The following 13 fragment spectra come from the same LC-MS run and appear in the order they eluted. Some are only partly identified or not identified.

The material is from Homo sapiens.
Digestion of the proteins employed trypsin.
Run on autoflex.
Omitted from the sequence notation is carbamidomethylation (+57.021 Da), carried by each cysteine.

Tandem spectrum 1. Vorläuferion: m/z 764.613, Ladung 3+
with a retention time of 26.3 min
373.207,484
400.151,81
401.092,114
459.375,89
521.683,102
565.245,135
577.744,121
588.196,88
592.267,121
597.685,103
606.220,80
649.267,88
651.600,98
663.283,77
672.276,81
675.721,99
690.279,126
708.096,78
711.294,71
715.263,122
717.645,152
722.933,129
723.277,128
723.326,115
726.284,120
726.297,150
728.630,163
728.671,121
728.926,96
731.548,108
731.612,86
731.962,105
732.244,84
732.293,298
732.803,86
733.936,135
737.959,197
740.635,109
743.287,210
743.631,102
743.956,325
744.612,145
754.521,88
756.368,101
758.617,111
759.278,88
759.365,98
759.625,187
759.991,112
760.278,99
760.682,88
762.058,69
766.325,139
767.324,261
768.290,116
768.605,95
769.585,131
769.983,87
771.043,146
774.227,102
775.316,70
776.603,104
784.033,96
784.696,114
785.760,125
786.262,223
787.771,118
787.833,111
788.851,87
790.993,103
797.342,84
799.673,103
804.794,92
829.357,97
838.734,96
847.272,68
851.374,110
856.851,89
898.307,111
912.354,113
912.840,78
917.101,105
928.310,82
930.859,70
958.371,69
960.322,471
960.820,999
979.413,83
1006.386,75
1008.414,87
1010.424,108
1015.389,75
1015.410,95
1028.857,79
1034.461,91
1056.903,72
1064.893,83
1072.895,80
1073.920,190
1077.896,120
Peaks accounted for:
y3: 373.207
y7: 851.374
y13^2: 775.316
y14^2: 856.851
y17^2: 1015.389
y18^2: 1072.895
b13^2: 785.760
b16^2: 960.322
y17-H2O^2: 1006.386
parent-H3PO4^3: 731.962
parent-CH4SO^3: 743.287
parent-H2O^3: 758.617
b13^2 iso1: 786.262
b16^2 iso1: 960.820
Peptide call: M(ox)DDDSYSHHS(ph)GLEYADPEK (0.50); else M(ox)DDDSY(ph)SHHSGLEYADPEK (0.20); else M(ox)DDDSYSHHSGLEY(ph)ADPEK (0.10); else M(ox)DDDSYS(ph)HHSGLEYADPEK (0.10)

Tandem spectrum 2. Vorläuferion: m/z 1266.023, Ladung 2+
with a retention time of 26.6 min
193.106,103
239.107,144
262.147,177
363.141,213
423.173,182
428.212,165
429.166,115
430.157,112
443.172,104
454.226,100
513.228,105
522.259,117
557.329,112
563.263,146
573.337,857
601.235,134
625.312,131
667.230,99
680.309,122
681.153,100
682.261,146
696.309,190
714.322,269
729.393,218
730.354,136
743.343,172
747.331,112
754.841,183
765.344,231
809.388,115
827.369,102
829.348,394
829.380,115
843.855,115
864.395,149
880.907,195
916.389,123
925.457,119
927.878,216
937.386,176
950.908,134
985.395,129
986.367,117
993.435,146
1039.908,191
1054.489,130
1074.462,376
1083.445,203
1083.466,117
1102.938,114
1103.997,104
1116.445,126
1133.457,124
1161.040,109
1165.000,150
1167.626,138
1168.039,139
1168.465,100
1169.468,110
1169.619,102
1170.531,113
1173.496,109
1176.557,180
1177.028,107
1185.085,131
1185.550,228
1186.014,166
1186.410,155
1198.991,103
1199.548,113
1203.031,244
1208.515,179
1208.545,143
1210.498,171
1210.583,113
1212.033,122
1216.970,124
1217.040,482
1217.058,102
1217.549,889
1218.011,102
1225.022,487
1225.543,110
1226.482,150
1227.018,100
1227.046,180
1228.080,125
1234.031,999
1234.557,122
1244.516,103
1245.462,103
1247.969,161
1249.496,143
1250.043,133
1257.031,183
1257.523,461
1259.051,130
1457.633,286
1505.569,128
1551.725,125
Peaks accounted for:
y2: 262.147
y5: 573.337
y7: 827.369
y13: 1457.633
b4: 443.172
b6: 601.235
b7: 714.322
b8: 829.348
b9: 916.389
b11: 1074.462
y7-H3PO4: 729.393
b7-H2O: 696.309
b10-H2O: 985.395
b17-H2O^2: 843.855
parent-H3PO4^2: 1217.040
parent-CH4SO^2: 1234.031
parent-H2O^2: 1257.031
parent-NH3^2: 1257.523
parent-H3PO4^2 iso1: 1217.549
Peptide call: HTGM(ox)ASIDSSAPETTSDSS(ph)PTLSR (0.75); else HTGM(ox)ASIDSSAPETTSDS(ph)SPTLSR (0.10)

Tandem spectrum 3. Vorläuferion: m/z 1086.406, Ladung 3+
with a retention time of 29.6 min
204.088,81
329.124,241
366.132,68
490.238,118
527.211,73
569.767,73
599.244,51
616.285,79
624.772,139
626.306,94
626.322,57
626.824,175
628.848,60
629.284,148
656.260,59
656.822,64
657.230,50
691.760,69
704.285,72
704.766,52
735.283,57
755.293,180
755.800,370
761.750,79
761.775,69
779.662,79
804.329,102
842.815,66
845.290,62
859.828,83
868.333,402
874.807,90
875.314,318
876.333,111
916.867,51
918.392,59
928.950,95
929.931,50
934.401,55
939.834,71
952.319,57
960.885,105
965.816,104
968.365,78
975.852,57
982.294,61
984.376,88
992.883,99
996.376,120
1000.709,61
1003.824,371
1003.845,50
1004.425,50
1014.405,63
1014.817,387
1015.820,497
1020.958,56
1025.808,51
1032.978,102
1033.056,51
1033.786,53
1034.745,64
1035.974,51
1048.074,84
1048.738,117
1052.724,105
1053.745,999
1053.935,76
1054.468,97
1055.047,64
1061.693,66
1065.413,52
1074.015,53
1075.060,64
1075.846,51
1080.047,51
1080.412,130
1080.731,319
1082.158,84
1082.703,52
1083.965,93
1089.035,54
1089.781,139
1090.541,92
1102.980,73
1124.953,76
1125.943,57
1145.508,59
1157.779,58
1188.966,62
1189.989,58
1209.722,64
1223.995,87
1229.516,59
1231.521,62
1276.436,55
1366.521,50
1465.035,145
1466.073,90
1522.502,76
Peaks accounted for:
y3: 490.238
y4: 657.230
y12: 1522.502
y12^2: 761.775
y14^2: 874.807
y25^2: 1465.035
y26^3: 1000.709
y27^3: 1033.056
b3: 329.124
b14^2: 755.293
b16^2: 868.333
b17^2: 916.867
b22^2: 1188.966
y5-H3PO4: 616.285
b16-NH3^2: 859.828
parent-H3PO4^3: 1053.745
parent-H2O^3: 1080.412
parent-NH3^3: 1080.731
Peptide call: CPAPGDTQHSEEAEPEPSQEAES(ph)GS(ph)WER (0.85)
Mods: phosphorylation on S23 and phosphorylation on S25; Bonds covered: 9 of 27; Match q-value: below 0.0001; Residues the ladder does not order: P4-E14, P15-E16, S18-E22, S23-G24, W26-R28

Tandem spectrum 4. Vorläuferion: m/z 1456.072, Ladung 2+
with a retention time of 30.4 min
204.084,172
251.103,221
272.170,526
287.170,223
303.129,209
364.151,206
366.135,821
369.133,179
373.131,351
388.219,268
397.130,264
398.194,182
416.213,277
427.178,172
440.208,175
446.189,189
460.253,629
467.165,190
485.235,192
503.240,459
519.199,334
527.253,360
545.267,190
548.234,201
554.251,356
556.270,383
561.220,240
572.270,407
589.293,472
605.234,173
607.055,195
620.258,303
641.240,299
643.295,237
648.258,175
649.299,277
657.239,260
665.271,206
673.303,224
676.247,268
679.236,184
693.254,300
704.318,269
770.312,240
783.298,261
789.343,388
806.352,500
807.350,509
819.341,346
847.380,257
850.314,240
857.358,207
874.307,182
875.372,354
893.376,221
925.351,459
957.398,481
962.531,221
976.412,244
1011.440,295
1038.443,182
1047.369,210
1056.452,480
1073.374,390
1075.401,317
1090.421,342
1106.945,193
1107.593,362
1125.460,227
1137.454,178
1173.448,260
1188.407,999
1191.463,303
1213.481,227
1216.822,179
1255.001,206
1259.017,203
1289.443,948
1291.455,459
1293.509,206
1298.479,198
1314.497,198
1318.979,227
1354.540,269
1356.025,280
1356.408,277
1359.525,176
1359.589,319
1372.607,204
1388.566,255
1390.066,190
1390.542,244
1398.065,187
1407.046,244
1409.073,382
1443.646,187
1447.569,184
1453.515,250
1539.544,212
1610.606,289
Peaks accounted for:
y2: 272.170
y4: 460.253
y5: 589.293
y6: 704.318
y7: 819.341
y9: 1073.374
y10: 1188.407
y11: 1289.443
y13: 1539.544
y14: 1610.606
y25^2: 1356.025
b4: 416.213
b5: 503.240
b8: 806.352
b9: 893.376
b10: 1056.452
b14: 1372.607
y10-H3PO4: 1090.421
y11-H3PO4: 1191.463
y12-H3PO4: 1354.540
b5-H2O: 485.235
b6-H2O: 572.270
b7-H2O: 673.303
b9-H2O: 875.372
b10-H2O: 1038.443
b11-H2O: 1125.460
b12-NH3: 1213.481
a4: 388.219
parent-NH3^2: 1447.569
SQS internal: 303.129
b8 iso1: 807.350
Peptide call: SISQSSTDSYSSAASYTDSS(ph)DDETSPR (0.80); else SISQSSTDSYSSAASYTDS(ph)SDDETSPR (0.20)

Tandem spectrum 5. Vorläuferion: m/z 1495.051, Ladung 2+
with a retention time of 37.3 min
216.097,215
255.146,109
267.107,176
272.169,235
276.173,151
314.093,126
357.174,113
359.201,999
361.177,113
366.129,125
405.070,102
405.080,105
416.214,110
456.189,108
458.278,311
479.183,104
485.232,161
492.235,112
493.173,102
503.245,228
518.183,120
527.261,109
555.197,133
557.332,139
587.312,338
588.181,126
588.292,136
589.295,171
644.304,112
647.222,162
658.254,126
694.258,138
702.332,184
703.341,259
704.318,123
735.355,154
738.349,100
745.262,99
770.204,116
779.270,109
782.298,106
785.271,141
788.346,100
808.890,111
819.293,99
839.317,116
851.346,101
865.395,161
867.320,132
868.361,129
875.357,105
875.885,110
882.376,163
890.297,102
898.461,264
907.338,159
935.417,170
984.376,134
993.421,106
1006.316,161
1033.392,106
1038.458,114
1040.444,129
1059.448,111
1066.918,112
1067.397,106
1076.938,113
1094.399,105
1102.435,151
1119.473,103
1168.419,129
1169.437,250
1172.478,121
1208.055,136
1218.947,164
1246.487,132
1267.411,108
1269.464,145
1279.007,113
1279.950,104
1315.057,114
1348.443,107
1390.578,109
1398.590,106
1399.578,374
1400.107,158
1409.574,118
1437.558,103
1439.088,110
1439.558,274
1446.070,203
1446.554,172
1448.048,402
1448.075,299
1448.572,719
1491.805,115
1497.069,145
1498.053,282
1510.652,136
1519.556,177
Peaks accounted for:
y2: 272.169
y3: 359.201
y4: 458.278
y5: 587.312
y6: 702.332
y8: 984.376
b4: 416.214
b5: 503.245
y2-NH3: 255.146
y10-H3PO4: 1168.419
y11-H3PO4: 1269.464
y13-H3PO4: 1519.556
b5-H2O: 485.232
b8-H2O: 788.346
b9-H2O: 875.357
parent-H3PO4^2: 1446.070
DSY internal: 366.129
Peptide call: SISQSSTDSYSSAASYTDS(ph)S(ph)DDEVSPR (0.75); else SISQSSTDSYSSAASYT(ph)DSS(ph)DDEVSPR (0.05)

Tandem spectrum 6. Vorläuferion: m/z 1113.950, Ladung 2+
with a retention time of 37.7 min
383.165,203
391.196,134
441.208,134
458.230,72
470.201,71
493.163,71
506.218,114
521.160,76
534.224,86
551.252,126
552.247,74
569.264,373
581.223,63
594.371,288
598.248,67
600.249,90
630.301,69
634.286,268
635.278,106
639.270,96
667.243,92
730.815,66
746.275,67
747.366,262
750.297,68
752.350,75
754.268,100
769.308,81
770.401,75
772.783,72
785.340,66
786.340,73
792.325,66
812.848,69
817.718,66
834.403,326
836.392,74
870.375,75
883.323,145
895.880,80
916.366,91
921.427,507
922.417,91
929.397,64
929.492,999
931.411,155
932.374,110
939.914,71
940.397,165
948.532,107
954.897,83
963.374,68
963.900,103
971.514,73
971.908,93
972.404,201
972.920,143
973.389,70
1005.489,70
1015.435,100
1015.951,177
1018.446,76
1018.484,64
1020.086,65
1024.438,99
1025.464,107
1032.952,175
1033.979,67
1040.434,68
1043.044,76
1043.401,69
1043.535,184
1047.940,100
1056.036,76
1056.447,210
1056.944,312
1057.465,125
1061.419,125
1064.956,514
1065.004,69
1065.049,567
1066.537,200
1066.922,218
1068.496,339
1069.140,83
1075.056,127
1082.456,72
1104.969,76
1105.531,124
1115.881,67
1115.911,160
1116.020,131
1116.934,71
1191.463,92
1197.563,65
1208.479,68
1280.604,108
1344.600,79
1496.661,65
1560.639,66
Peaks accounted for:
y3: 391.196
y5: 634.286
y6: 747.366
y7: 834.403
y8: 921.427
y9: 1068.496
y10: 1197.563
y11: 1344.600
y13: 1560.639
b6: 667.243
b7: 754.268
b8: 883.323
y7-CH4SO: 770.401
y17-H3PO4^2: 971.908
b5-H3PO4: 441.208
b6-H3PO4: 569.264
b8-H3PO4: 785.340
b9-H3PO4: 932.374
b10-H3PO4: 1061.419
b11-H3PO4: 1208.479
parent-H3PO4^2: 1064.956
y17-H3PO4^2 iso1: 972.404
Peptide call: SVAS(ph)NQSEM(ox)EFSSLQDM(ox)PK (0.65); else S(ph)VASNQSEM(ox)EFSSLQDM(ox)PK (0.30)

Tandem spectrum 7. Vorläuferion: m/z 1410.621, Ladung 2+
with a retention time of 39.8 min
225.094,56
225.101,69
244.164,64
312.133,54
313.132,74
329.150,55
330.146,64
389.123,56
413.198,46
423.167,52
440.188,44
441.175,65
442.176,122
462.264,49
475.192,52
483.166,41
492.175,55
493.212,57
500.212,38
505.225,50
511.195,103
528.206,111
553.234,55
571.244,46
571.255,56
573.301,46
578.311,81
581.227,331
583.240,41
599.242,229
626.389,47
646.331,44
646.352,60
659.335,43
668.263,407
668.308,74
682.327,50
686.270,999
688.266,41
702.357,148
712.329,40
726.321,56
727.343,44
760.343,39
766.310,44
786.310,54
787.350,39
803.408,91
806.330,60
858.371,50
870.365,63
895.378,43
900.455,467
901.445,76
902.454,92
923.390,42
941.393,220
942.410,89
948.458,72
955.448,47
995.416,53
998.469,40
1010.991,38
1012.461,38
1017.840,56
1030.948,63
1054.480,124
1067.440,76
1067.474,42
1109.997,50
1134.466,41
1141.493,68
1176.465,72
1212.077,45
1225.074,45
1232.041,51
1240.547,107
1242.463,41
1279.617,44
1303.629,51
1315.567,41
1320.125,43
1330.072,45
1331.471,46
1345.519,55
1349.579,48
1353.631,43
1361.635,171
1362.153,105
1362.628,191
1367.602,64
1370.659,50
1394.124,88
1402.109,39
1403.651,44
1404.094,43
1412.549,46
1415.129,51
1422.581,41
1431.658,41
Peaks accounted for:
y2: 244.164
y6: 702.357
y7: 803.408
y8: 900.455
y9: 1067.440
b2: 225.101
b3: 312.133
b4: 441.175
b5: 528.206
b6: 599.242
b7: 686.270
b9: 870.365
b10: 941.393
b11: 1054.480
b12: 1141.493
b14: 1315.567
b4-H2O: 423.167
b6-H2O: 581.227
b7-H2O: 668.263
b10-H2O: 923.390
a5: 500.212
a6: 571.244
parent-H3PO4^2: 1361.635
parent-NH3^2: 1402.109
Peptide call: SHSESASPSALSSSPNNLS(ph)PTGWSQPK (0.95)
Mods: phosphorylation on S19; Bonds covered: 16 of 26; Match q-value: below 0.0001; Residues the ladder does not order: S1-H2, P8-S9, P15-L18, G22-Q25, P26-K27

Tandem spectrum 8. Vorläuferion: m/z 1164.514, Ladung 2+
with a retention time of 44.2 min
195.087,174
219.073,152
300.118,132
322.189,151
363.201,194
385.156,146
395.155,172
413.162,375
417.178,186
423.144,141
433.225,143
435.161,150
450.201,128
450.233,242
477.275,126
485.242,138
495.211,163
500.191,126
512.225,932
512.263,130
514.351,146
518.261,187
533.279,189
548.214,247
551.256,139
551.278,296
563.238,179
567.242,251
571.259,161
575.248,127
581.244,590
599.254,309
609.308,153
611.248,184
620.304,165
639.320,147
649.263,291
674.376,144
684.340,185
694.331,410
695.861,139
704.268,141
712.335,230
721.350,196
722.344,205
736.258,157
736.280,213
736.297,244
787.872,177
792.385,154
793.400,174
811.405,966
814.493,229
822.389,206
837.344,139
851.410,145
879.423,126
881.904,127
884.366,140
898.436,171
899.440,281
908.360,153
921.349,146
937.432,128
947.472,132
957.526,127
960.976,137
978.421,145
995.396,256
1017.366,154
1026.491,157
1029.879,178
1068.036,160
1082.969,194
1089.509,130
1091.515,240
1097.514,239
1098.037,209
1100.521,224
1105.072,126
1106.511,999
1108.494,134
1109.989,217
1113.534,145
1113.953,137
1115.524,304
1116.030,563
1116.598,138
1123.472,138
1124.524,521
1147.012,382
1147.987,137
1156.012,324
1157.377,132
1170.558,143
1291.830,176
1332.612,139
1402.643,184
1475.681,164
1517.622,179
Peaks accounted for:
y4: 548.214
y5: 649.263
y6: 736.297
y7: 837.344
y8: 908.360
y9: 995.396
y15: 1517.622
b2: 195.087
b4: 413.162
b5: 512.225
b6: 599.254
b7: 712.335
b8: 811.405
b9: 898.436
b11: 1026.491
b12: 1113.534
b13: 1170.558
y3-H3PO4: 363.201
y4-H3PO4: 450.233
y5-H3PO4: 551.278
y14-H3PO4: 1332.612
b4-H2O: 395.155
b6-H2O: 581.244
b7-H2O: 694.331
b8-H2O: 793.400
b15-H2O: 1402.643
b17-H2O^2: 787.872
b19-H2O^2: 881.904
a6: 571.259
parent-H3PO4^2: 1115.524
parent-NH3^2: 1156.012
parent-H3PO4^2 iso1: 1116.030
Peptide call: HGSMVSLVSGASGYSATSTSS(ph)FK (0.85); else HGSMVSLVSGASGYSATSTS(ph)SFK (0.15)
Mods: phosphorylation on S21; Bonds covered: 16 of 22; Residues the ladder does not order: H1-G2, S3-M4, G10-A11, S20-K23

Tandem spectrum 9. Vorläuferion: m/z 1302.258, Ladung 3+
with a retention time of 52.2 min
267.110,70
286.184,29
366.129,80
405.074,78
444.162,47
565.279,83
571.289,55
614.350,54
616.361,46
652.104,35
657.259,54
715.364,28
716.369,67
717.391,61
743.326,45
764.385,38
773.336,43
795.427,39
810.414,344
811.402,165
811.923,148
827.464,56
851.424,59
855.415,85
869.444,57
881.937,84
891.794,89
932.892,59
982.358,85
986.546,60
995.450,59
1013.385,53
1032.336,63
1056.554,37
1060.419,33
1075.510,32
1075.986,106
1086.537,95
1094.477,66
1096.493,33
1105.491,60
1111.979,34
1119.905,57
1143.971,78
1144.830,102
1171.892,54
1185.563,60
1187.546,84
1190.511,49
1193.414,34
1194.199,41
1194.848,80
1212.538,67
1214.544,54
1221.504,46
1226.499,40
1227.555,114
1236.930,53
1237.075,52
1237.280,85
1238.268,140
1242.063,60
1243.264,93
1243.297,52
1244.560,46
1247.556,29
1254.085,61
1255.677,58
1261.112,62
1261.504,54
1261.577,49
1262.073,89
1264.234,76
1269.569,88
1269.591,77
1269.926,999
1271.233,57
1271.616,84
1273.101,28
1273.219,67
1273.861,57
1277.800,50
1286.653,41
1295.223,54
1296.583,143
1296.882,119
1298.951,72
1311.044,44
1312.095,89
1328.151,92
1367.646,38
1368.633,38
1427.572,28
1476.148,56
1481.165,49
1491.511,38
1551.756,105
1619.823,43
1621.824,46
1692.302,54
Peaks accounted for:
y7: 715.364
y10: 1056.554
y12: 1286.653
y15: 1619.823
y15^2: 810.414
y24^2: 1269.591
y30^2: 1551.756
y36^3: 1264.234
b10: 1060.419
b11-H3PO4: 1075.510
b22-H3PO4^2: 1094.477
b29-H3PO4^2: 1481.165
parent-NH3^3: 1296.583
Peptide call: NIS(ph)AGS(ph)LGSLLGHHHGQGAESDPHVTEPLMGGVPETR (0.60); else NIS(ph)AGSLGS(ph)LLGHHHGQGAESDPHVTEPLMGGVPETR (0.15); else NISAGS(ph)LGS(ph)LLGHHHGQGAESDPHVTEPLMGGVPETR (0.10)

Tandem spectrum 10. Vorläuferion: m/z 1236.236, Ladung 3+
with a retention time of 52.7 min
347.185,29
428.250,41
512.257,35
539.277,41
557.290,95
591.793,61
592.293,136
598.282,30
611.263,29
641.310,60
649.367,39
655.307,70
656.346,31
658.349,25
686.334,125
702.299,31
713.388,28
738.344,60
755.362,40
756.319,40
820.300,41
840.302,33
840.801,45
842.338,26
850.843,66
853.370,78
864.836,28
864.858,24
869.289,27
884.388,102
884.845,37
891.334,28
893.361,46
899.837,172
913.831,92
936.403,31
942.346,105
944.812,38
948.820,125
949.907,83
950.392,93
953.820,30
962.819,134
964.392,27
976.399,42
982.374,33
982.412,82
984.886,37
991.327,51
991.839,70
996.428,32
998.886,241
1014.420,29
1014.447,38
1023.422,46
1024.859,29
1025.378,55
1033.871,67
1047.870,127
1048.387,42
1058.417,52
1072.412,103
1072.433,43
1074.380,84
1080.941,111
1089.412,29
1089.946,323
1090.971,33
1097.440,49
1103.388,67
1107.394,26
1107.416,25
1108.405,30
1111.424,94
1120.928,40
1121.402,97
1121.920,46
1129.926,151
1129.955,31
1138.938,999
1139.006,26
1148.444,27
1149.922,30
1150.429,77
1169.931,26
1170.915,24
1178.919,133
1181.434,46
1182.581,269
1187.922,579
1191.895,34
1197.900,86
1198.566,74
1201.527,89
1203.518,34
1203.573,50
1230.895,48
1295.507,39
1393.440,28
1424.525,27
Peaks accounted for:
y12: 1182.581
y12^2: 591.793
b4: 512.257
b5: 641.310
b6: 756.319
b10: 1201.527
b3-H2O: 347.185
parent-H3PO4^3: 1203.573
Peptide call: HNLFEDNM(ox)ALPS(ph)ESVSSLTDLKPPTGSNQASPAR (0.20); else HNLFEDNM(ox)ALPSES(ph)VSSLTDLKPPTGSNQASPAR (0.10); else HNLFEDNM(ox)ALPSESVS(ph)SLTDLKPPTGSNQASPAR (0.10); else HNLFEDNM(ox)ALPSESVSS(ph)LTDLKPPTGSNQASPAR (0.10)

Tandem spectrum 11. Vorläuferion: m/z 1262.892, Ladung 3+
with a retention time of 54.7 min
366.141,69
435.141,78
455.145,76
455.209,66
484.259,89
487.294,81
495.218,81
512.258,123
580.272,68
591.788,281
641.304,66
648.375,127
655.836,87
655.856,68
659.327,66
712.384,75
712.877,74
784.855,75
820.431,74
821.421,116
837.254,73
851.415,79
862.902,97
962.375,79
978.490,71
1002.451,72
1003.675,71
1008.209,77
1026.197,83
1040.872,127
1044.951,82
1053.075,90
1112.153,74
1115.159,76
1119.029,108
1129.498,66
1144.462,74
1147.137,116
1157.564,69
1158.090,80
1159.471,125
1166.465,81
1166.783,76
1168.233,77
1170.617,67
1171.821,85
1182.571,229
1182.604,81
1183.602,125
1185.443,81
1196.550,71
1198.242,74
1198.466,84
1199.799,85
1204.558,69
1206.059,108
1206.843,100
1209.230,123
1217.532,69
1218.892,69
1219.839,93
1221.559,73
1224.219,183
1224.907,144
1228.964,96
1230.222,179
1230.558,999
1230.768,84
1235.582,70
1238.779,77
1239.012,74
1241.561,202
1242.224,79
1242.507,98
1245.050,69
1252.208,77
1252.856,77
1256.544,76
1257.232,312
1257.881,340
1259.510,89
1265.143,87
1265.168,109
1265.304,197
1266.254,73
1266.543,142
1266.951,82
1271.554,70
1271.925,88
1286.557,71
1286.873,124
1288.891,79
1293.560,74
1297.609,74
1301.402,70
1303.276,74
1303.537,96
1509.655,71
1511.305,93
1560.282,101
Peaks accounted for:
y12: 1182.571
y12^2: 591.788
y13^2: 655.836
y14^2: 712.384
y16^2: 820.431
y23^2: 1245.050
y24^2: 1293.560
b4: 512.258
b5: 641.304
b21^2: 1239.012
y5-NH3: 484.259
parent-H3PO4^3: 1230.222
parent-CH4SO^3: 1241.561
parent-NH3^3: 1257.232
Peptide call: HNLFEDNM(ox)ALPS(ph)ESVS(ph)SLTDLKPPTGSNQASPAR (0.10); else HNLFEDNM(ox)ALPS(ph)ES(ph)VSSLTDLKPPTGSNQASPAR (0.10); else HNLFEDNM(ox)ALPS(ph)ESVSS(ph)LTDLKPPTGSNQASPAR (0.10); else HNLFEDNM(ox)ALPSES(ph)VS(ph)SLTDLKPPTGSNQASPAR (0.05)

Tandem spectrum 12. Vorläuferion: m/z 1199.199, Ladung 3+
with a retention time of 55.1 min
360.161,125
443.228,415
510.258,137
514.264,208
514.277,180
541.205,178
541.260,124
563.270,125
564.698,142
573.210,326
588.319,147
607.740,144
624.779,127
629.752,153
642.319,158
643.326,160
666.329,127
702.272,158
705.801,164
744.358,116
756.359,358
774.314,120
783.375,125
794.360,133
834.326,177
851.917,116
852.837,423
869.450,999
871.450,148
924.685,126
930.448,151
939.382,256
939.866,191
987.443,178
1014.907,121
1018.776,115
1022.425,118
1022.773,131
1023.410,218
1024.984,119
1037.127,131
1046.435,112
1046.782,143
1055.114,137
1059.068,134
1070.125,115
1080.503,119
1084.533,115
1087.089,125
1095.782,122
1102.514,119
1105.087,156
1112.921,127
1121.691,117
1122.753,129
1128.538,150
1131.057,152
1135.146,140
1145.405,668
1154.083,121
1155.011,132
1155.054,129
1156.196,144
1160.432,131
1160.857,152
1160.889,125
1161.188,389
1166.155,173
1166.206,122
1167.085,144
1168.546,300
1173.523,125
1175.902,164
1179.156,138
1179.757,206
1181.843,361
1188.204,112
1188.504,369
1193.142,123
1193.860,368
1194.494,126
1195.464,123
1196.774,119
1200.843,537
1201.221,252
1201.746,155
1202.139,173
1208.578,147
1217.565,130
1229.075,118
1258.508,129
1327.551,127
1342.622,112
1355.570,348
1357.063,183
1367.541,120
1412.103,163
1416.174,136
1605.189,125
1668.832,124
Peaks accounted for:
y9: 1145.405
y9^2: 573.210
y10: 1258.508
y10^2: 629.752
y17^2: 939.382
y19^2: 1023.410
y27^2: 1355.570
y28^2: 1412.103
y7-H3PO4: 783.375
y9-NH3^2: 564.698
y10-CH4SO: 1194.494
y19-NH3^2: 1014.907
b4-NH3: 443.228
b5-NH3: 514.264
b6-NH3: 642.319
b7-NH3: 756.359
b8-NH3: 869.450
b26-NH3^2: 1217.565
Peptide call: QFIAAQNLGPASGHGTPASSPSSSSLPS(ph)PM(ox)S(ph)PTPR (0.45); else QFIAAQNLGPASGHGTPASSPSSSSLPS(ph)PM(ox)SPT(ph)PR (0.10)

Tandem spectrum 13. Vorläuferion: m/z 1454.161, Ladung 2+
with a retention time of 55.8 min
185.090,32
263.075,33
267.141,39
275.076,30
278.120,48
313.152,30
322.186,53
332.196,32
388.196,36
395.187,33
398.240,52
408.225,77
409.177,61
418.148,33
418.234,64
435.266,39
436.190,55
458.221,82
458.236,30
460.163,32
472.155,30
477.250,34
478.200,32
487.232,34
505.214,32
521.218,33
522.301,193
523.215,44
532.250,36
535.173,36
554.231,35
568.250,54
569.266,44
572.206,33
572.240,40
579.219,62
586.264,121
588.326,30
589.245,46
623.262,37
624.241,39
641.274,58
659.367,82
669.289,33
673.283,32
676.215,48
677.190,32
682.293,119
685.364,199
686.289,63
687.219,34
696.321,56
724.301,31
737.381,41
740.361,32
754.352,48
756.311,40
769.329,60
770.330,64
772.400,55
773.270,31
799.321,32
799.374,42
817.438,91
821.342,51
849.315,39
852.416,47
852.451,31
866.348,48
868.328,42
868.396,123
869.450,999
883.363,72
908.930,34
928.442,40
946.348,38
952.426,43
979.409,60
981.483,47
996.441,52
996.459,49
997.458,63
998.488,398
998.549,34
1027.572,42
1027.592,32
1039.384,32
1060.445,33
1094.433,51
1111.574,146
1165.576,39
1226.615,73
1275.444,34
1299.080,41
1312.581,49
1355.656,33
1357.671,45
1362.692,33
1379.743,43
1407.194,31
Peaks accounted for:
y4: 418.234
y6: 588.326
y7: 659.367
y9: 817.438
y11: 1027.572
y15: 1379.743
y19-NH3^2: 908.930
b5-H2O: 676.215
b5-NH3: 677.190
b6-H2O: 773.270
Peptide call: QPS(ph)WDPSPVSST(ph)VPAPSPLSAAAVSPSK (0.20); else QPS(ph)WDPSPVSSTVPAPS(ph)PLSAAAVSPSK (0.20); else QPS(ph)WDPSPVSS(ph)TVPAPSPLSAAAVSPSK (0.05)